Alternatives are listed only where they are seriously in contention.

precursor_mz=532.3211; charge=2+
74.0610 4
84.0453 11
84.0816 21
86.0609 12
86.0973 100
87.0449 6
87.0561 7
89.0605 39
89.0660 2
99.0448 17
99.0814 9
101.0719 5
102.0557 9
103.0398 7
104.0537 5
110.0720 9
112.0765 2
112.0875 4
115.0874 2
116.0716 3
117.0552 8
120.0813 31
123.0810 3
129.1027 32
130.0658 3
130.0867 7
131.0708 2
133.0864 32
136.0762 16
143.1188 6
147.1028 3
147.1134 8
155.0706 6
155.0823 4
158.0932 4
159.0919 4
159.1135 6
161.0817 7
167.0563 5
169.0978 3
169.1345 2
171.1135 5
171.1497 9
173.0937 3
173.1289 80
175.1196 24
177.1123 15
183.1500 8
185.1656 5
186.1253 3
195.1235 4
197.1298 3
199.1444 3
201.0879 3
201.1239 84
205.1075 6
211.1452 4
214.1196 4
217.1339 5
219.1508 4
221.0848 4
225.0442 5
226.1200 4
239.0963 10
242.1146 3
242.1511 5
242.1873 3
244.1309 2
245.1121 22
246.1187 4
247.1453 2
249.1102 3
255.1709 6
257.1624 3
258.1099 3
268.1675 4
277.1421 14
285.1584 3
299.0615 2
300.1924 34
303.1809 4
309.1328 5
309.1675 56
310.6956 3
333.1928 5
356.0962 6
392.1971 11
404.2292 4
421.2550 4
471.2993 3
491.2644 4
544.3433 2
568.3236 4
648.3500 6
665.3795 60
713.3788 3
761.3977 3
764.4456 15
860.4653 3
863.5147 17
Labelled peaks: 86.10 -> immonium L/I, 112.09 -> immonium R-17, 120.08 -> immonium F, 158.09 -> y1-17, 169.13 -> int(VP-28), 171.15 -> int(VV-28), 173.13 -> a2, 175.12 -> y1, 197.13 -> int(VP), 199.14 -> int(VV), 201.12 -> b2, 219.15 -> int(FV-28), 247.15 -> int(FV), 257.16 -> y2-17, 300.19 -> b3, 333.19 -> y5^2, 392.20 -> int(PFF), 404.23 -> y3-17, 421.26 -> y3, 491.26 -> int(VPFF), 568.32 -> y4, 648.35 -> y5-17, 665.38 -> y5, 764.45 -> y6, 863.51 -> y7
Hits: {"SLVVPFFVR": "99%"}
Molecular formula: C53H82N12O11
Calculated monoisotopic mass: 1062.6226 Da
Share of listed intensity explained: 47%
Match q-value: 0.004
From protein: histidine kinase (NITMOv2_0569, A0A0K2G7U8)
Residues: 306-314
Organism: Nitrospira moscoviensis
Precursor neutral mass: 1062.628 Da
Order taken from the database: S1-L2, F7-V8

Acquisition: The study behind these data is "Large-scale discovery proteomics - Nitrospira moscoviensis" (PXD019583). Sample from Nitrospira moscoviensis. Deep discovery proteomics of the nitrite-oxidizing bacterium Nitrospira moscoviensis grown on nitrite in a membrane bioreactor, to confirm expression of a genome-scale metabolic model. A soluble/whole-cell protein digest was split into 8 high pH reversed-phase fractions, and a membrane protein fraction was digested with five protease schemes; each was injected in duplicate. Experimental condition: strain: M-1; genome: NZ_CP011801.1; material: cells; medium: NOB mineral salts medium with nitrite; setting: membrane bioreactor, steady state; extract: membrane protein fraction (DDM solubilised). Enzyme: trypsin. Spectrometer: Q Exactive.